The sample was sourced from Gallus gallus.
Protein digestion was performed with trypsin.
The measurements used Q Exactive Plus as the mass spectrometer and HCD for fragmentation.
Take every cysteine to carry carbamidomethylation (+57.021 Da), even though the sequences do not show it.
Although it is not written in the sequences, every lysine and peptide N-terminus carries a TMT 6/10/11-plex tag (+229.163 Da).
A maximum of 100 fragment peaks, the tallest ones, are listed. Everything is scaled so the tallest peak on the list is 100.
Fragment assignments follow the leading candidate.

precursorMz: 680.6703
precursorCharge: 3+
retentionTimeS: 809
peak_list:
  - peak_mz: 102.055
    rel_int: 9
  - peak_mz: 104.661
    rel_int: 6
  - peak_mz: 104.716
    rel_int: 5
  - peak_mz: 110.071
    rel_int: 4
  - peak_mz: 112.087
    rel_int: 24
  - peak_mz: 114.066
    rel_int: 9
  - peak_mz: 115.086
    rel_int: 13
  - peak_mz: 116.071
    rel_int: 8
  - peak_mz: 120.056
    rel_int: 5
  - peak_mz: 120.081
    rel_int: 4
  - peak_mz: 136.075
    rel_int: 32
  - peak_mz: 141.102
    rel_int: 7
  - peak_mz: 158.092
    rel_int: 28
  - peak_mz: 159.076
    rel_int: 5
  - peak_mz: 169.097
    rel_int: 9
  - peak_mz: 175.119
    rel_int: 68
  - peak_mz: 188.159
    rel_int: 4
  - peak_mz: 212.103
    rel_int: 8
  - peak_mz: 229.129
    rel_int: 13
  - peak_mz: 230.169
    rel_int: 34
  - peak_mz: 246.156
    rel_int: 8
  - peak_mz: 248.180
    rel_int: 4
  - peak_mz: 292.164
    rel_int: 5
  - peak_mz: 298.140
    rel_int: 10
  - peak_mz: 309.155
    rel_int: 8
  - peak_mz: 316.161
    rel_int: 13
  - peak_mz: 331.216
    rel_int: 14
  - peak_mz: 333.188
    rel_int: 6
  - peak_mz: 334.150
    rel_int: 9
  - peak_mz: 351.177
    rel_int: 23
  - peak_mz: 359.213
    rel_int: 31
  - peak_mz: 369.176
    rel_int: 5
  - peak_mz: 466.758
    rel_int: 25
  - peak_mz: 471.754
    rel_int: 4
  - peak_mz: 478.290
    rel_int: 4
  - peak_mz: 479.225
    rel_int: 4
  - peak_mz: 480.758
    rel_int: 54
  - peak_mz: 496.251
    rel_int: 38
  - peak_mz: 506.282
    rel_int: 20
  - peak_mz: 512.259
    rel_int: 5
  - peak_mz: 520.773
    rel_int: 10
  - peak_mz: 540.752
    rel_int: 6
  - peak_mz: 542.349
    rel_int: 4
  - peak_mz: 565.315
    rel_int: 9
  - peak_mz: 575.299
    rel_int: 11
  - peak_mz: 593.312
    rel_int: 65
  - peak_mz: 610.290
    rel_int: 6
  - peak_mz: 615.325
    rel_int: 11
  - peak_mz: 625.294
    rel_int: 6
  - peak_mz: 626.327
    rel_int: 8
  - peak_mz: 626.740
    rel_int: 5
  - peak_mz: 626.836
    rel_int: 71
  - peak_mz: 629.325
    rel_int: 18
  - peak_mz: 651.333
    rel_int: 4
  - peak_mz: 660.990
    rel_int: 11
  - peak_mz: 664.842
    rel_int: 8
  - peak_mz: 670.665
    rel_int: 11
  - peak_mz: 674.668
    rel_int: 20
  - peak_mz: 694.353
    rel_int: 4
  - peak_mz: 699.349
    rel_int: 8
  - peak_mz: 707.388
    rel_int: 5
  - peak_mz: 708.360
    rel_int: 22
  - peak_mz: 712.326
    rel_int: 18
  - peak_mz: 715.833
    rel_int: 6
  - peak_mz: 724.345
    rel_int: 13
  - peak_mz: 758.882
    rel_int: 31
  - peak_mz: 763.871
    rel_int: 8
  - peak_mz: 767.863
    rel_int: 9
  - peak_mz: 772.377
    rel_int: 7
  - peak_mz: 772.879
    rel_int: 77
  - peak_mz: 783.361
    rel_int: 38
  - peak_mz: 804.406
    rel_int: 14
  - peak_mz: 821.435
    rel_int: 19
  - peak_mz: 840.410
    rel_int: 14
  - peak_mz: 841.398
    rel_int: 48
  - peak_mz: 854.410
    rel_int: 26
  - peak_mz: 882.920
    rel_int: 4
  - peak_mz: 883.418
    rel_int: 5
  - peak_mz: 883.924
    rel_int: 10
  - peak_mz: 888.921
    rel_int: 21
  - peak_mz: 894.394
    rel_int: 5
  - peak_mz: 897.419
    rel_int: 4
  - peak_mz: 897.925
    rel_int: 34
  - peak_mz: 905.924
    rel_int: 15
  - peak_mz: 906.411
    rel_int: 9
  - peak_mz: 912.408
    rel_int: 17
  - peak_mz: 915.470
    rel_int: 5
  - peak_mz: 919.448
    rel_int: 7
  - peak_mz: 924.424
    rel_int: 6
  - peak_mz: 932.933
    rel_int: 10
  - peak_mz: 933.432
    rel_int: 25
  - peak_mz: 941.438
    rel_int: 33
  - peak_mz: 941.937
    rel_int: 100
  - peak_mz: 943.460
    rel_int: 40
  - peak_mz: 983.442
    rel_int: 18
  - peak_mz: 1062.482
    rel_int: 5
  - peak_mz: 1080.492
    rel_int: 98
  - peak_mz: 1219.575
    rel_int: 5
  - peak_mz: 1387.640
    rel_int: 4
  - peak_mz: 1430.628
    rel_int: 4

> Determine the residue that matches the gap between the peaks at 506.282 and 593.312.
Difference 87.030, in line with serine (S) (residue mass 87.032).

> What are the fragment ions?
175.12: y1 +R; 246.16: y2 +A; 333.19: y3 +S; 496.25: y4 +Y; 625.29: y5 +E; 712.33: y6 +S; 783.36: y7 +A; 912.41: y8 +E; 983.44: y9 +A; 1080.49: y10 +P; 540.75: y10(2+); 724.35: y13(2+) +PNR; 767.86: y14(2+) +S; 841.40: y15(2+) +F; 359.21: b1 +E; 506.28: b2 +F; 593.31: b3 +S; 804.41: b5 +PN; 480.76: b6(2+) +R; 629.33: b9(2+) +PAE; 664.84: b10(2+) +A; 708.36: b11(2+) +S; 772.88: b12(2+) +E; 854.41: b13(2+) +Y; 897.93: b14(2+) +S; 158.09: y1-NH3; 229.13: y2-NH3; 316.16: y3-NH3; 479.23: y4-NH3; 894.39: y8-H2O; 1062.48: y10-H2O; 1219.58: y11-NH3; 610.29: y11-NH3(2+); 715.83: y13-NH3(2+); 575.30: b3-H2O; 471.75: b6-H2O(2+); 520.77: b7-NH3(2+); 699.35: b11-H2O(2+); 763.87: b12-H2O(2+); 888.92: b14-H2O(2+); 331.22: a1; 478.29: a2; 565.32: a3; 674.67: precursor-H2O(3+); 141.10: internal PA-CO; 159.08: internal AS; 169.10: internal PA; 212.10: internal PN; 298.14: internal PAE; 369.18: internal PAEA; 102.06: Imm-E; 112.09: Imm-R-NH3; 120.08: Imm-F; 136.08: Imm-Y; 230.17: tag ion

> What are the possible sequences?
EFSPNRPAEASEYSAR (99%)

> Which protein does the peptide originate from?
Tankyrase 1 binding protein 1 (TNKS1BP1, A0A8V1A0V8), residues 1146 to 1161.

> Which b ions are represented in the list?
b1, b2, b3, b5, b6, b9, b10, b11, b12, b13 and b14.

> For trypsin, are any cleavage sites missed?
The peptide contains none.